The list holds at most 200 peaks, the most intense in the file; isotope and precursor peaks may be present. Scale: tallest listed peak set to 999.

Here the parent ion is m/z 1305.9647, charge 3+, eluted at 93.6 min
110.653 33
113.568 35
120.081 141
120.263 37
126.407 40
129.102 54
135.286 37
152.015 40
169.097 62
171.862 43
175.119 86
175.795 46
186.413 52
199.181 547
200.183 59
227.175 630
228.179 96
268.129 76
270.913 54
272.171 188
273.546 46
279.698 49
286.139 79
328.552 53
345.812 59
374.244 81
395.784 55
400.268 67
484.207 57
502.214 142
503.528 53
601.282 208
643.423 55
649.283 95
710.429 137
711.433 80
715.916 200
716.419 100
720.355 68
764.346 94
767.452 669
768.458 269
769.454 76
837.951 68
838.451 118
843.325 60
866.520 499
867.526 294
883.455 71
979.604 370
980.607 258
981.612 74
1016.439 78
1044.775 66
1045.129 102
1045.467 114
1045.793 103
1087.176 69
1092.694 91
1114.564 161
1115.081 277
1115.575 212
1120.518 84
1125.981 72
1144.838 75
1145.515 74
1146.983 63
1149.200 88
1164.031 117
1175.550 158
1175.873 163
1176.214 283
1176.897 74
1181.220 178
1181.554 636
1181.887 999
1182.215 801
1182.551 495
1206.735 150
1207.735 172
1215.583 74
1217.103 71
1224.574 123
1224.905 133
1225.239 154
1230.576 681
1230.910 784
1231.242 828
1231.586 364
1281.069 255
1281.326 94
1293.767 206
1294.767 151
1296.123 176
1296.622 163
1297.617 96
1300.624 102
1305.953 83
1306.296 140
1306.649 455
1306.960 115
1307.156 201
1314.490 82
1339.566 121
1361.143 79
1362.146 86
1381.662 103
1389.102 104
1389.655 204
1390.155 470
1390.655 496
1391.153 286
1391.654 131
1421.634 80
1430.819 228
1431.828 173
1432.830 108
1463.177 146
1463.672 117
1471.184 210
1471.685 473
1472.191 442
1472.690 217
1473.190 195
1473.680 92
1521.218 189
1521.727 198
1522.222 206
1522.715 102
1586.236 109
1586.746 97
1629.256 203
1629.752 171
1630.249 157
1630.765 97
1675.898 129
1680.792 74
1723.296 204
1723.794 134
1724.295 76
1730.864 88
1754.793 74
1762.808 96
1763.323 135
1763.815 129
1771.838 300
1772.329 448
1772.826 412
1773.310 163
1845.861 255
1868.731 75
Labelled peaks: 1181.887 -> y31^3 M+2, 1182.215 -> y31^3 M+3, 767.452 -> y7, 1181.554 -> y31^3 M+1, 227.175 -> b2, 199.181 -> a2, 866.520 -> y8, 1390.655 -> y24^2 M+2, 1471.685 -> y25^2 M+1, 1390.155 -> y24^2 M+1, 1472.191 -> y25^2 M+2, 979.604 -> y9, 867.526 -> y8 M+1, 1391.153 -> y24^2 M+3, 768.458 -> y7 M+1, 980.607 -> y9 M+1, 1430.819 -> y13, 1472.690 -> y25^2 M+3, 1471.184 -> y25^2, 601.282 -> internal-PSTSEV, 1293.767 -> y12, 1389.655 -> y24^2, 715.916 -> y13^2, 272.171 -> y2, 1181.220 -> y31^3, 1431.828 -> y13 M+1, 1207.735 -> y11 M+1, 1114.564 -> y19^2, 1294.767 -> y12 M+1, 1206.735 -> y11, 502.214 -> internal-PSTSE, 120.081 -> immonium F, 710.429 -> y6, 1763.323 -> y31-17^2 M+1, 1763.815 -> y31-17^2 M+2, 838.451 -> y15^2 M+1, 1432.830 -> y13 M+2, 716.419 -> y13^2 M+1, 1762.808 -> y31-17^2, 228.179 -> b2 M+1, 1092.694 -> y10, 175.119 -> y1, 374.244 -> b3, 711.433 -> y6 M+1, 1361.143 -> y23^2, 286.139 -> internal-PST, 268.129 -> internal-PST-18, 769.454 -> y7 M+2, 981.612 -> y9 M+2, 837.951 -> y15^2, 400.268 -> y3, 200.183 -> a2 M+1
Suggested sequence: IIFPSTSEVYGMC[Carbamidomethyl]SDKYFDEDHSNLIVGPVNKPR as its M+1 isotope
ID confidence: high, 99%
Calculated mass: 3913.8655 Da; Backbone bonds with an ion: 18 of 33; Neutral mass: 3914.872 Da (M+1 peak)

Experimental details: Proteins were digested with trypsin. These spectra were measured on Orbitrap Fusion Lumos.